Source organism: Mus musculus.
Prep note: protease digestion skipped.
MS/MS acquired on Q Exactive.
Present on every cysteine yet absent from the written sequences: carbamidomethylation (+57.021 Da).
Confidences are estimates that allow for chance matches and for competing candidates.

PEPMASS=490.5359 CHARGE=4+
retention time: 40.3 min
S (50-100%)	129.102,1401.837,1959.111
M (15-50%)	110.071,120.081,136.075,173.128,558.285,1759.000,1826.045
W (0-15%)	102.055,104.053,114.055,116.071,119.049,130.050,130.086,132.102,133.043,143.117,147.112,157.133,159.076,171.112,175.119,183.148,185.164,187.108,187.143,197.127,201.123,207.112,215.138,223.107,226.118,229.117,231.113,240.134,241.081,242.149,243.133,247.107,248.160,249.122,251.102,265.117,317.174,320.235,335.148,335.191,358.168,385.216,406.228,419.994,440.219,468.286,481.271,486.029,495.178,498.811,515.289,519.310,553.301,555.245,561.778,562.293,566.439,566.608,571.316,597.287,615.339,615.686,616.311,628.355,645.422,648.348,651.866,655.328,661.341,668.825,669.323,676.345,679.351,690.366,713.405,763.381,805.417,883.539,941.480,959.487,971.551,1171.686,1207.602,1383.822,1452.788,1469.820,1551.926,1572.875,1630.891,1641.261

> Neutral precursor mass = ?
1958.114 Da, from (m/z − 1.00728) × 4.

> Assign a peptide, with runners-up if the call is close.
SLKNDLRKLKDELASTK
Confidence: 0.99

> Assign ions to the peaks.
E immonium: 102.055
y2-NH3++: 116.071
y1-H2O: 129.102
y1-NH3: 130.086
y1: 147.112
a2: 173.128
b2: 201.123
y2: 248.160
y3: 335.191
int(KND): 358.168
int(DLR): 385.216
y4: 406.228
prec-H2O++++: 486.029
y5: 519.310
b5: 558.285
y6: 648.348
y7: 763.381
y12-H2O: 1383.822
y12: 1401.837
y15: 1759.000
prec: 1959.111